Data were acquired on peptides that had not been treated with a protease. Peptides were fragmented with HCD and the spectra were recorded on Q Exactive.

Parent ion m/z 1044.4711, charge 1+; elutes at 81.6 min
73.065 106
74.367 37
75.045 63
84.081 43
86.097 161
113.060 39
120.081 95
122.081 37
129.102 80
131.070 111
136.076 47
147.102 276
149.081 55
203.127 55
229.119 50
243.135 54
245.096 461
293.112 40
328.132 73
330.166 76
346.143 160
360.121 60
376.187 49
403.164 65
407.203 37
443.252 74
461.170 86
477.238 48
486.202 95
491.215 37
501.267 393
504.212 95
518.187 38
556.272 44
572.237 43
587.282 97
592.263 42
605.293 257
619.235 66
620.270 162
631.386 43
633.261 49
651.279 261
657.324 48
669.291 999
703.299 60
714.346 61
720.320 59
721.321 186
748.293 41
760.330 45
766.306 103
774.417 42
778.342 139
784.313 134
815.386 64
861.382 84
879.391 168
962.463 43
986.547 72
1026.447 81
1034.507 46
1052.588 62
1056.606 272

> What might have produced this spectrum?
LFDPM[+15.9949]TGTF [high]

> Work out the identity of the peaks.
L/I immonium = 86.097 | F immonium = 120.081 | PM[+15.9949]T-18 internal = 328.132 | PM[+15.9949]T internal = 346.143 | DPM[+15.9949] internal = 360.121 | b3 = 376.187 | PM[+15.9949]TG internal = 403.164 | DPM[+15.9949]T internal = 461.170 | PM[+15.9949]TGT internal = 504.212 | b5-64 = 556.272 | y5 = 572.237 | y6-64 = 605.293 | b5 = 620.270 | y6-18 = 651.279 | b6-64 = 657.324 | y6 = 669.291 | b7-64 = 714.346 | y7-64 = 720.320 | b6 = 721.321 | b7-18 = 760.330 | y7-18 = 766.306 | b7 = 778.342 | y7 = 784.313 | b8-64 = 815.386 | b8-18 = 861.382 | b8 = 879.391